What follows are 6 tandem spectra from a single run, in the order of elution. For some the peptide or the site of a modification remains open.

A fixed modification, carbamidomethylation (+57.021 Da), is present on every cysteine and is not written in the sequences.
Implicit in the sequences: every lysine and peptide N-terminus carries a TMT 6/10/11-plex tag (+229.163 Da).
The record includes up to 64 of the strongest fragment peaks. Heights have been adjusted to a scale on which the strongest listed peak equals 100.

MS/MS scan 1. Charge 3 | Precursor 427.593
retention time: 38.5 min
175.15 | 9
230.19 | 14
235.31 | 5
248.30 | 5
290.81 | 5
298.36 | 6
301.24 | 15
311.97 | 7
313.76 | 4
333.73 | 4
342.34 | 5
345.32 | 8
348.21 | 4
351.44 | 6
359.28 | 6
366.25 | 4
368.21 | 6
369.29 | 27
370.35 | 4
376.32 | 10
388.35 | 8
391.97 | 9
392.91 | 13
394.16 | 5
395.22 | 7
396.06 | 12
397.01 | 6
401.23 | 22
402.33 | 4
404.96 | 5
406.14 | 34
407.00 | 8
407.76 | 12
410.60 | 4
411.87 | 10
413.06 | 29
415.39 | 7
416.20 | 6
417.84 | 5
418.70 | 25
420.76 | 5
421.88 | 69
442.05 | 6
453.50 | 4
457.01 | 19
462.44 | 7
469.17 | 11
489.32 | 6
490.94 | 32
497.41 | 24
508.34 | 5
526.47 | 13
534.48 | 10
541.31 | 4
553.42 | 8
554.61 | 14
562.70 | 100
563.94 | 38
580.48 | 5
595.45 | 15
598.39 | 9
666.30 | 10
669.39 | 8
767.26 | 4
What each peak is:
175.15  y_1 +R
369.29  y_3 +PP
342.34  y_6^2 +ASR
392.91  y_7^2 +T
490.94  y_9^2 +PV
301.24  b_1 +A
497.41  b_3 +PV
598.39  b_4 +T
669.39  b_5 +A
457.01  b_7^2 +SR
421.88  prec-H2O^3
Suggested sequence: APVTASRPPR
P(correct): 0.95
Also possible: none
Bond coverage: 6 of 9; Order taken from the database: P2-V3, S6-R7

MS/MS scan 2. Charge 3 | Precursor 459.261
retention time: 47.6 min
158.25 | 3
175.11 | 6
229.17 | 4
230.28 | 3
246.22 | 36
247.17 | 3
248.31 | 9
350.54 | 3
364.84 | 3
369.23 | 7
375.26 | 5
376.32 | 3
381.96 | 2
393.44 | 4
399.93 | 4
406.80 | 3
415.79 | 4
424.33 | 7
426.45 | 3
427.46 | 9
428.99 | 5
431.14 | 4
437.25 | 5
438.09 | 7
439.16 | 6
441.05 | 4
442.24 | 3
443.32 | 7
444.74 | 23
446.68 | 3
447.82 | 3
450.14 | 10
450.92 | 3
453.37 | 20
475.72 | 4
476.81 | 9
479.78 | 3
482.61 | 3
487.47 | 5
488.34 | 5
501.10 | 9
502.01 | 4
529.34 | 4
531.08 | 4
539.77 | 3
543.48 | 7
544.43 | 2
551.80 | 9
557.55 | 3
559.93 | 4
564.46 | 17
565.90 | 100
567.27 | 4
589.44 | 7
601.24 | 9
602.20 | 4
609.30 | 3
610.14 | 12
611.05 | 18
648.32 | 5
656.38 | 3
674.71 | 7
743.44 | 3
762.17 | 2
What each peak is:
175.11  y_1 +R
246.22  y_2 +A
375.26  y_3 +E
648.32  y_5 +CI
444.74  b_5^2
501.10  b_6^2 +I
565.90  b_7^2 +E
601.24  b_8^2 +A
453.37  prec-H2O^3
Suggested sequence: RITQCIEAR
P(correct): 0.90
Also possible: none
Bond coverage: 5 of 8; Order taken from the database: R1-Q4

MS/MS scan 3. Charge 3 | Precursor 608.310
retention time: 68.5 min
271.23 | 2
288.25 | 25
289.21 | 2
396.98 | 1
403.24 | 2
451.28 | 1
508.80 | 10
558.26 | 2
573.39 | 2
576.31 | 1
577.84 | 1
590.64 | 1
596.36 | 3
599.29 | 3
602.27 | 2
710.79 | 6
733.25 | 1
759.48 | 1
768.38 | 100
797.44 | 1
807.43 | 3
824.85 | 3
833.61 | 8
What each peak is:
288.25  y_2 +LR
807.43  y_6
508.80  b_4^2
710.79  b_7^2 +ECD
768.38  b_8^2 +D
824.85  b_9^2 +L
Suggested sequence: QWKDECDDLR
P(correct): 0.95
Also possible: none
Bond coverage: 4 of 9; Order taken from the database: Q1-D4, E5-D7

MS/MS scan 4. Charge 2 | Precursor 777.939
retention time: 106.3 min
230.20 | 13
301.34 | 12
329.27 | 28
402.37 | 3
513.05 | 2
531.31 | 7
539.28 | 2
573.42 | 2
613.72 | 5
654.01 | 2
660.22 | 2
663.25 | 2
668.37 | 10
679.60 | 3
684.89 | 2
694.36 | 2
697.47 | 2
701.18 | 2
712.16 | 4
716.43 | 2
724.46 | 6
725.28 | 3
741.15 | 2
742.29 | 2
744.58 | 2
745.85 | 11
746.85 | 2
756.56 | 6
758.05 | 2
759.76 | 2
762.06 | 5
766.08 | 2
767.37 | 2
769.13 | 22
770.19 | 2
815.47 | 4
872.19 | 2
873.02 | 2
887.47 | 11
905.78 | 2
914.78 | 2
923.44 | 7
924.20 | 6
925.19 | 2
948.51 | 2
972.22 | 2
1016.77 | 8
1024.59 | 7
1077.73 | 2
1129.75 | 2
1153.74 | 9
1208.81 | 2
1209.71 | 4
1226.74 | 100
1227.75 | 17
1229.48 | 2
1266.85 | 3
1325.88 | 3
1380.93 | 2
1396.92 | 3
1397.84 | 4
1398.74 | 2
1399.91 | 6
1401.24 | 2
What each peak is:
402.37  y_4
539.28  y_5 +H
1226.74  y_11
329.27  b_1 +V
1016.77  b_7
1153.74  b_8 +H
1380.93  b_11 +GGI
1024.59  y_9-H2O
1209.71  y_11-NH3
301.34  a_1
769.13  prec-H2O^2
1227.75  y_11 M+1
Suggested sequence: VPSFAERHGGIR
P(correct): 0.75
Also possible: none

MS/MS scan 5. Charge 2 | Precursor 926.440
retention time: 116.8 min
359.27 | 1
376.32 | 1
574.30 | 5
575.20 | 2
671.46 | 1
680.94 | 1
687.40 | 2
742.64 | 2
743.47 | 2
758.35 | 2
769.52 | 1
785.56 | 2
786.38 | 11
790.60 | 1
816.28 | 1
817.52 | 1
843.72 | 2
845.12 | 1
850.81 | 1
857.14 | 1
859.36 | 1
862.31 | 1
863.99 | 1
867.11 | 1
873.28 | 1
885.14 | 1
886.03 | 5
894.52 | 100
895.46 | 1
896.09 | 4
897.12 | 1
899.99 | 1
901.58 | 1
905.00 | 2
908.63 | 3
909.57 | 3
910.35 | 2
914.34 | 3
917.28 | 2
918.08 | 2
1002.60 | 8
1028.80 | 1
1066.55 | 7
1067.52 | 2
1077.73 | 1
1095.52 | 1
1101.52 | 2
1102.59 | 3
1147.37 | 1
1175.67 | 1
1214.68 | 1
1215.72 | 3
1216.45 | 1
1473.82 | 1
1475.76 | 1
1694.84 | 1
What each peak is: no ion series assigned
Suggested sequence: not identified

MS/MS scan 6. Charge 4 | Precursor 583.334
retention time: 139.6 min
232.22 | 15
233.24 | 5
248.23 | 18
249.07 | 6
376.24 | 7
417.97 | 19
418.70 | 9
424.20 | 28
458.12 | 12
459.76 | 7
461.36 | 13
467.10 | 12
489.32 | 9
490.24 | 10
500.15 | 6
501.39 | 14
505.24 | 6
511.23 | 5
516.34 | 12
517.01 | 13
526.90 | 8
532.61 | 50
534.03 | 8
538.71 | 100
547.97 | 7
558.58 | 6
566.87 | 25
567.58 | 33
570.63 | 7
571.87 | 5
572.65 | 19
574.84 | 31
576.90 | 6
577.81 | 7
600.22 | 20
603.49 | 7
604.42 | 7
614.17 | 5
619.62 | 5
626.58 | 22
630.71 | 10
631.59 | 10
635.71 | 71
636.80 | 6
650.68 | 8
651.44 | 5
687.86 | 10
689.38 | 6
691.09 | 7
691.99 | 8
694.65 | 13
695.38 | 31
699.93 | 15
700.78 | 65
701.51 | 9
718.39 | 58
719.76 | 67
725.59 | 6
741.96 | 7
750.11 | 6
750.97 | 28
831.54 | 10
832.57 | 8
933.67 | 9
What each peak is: no ion series assigned
Suggested sequence: no peptide assigned

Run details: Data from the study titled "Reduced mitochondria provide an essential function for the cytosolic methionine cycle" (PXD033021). organism=Paratrimastix pyriformis. Conditions of this sample: material: cells; tmt channels: differential centrifugation subcellular fractions (LOPIT). The digesting enzyme was trypsin. MS instrument: Orbitrap Fusion | fragmentation: CID. The fragment scans are low resolution (about ±0.5 m/z).